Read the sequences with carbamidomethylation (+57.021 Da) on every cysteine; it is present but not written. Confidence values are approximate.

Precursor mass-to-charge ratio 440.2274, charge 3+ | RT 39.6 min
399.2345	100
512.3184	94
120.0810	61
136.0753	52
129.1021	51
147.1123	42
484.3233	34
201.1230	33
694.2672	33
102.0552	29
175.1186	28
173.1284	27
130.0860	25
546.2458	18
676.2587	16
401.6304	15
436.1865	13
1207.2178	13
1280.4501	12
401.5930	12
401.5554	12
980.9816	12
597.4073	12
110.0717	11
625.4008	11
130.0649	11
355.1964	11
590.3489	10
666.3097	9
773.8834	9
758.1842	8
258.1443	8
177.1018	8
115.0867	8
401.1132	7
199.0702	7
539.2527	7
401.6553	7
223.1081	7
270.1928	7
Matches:
1. RLELLEECEK (confident)
Elemental formula: C55H95N15O20S
Monoisotopic mass: 1317.6599 Da
Mass error: +0.4 ppm
Intensity explained: 53%
Cleavages seen: 6 of 9
Protein's organism: Schistosoma mansoni
Matched peaks: 102.0552 is immonium E, 129.1021 is y1-H2O, 130.0860 is y1-NH3, 147.1123 is y1, 258.1443 is y2-H2O, 270.1928 is b2, 399.2345 is b3, 436.1865 is y3, 484.3233 is a4, 512.3184 is b4, 597.4073 is a5, 625.4008 is b5, 676.2587 is y5-H2O, 694.2672 is y5

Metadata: Species: Schistosoma mansoni. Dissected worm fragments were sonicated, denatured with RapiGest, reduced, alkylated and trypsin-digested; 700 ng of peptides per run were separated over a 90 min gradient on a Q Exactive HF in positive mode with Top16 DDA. Sample conditions: material: esophageal fragment of adult worm; time: adult, 45 days after mouse infection. Digestion enzyme: trypsin. Instrument: Q Exactive HF.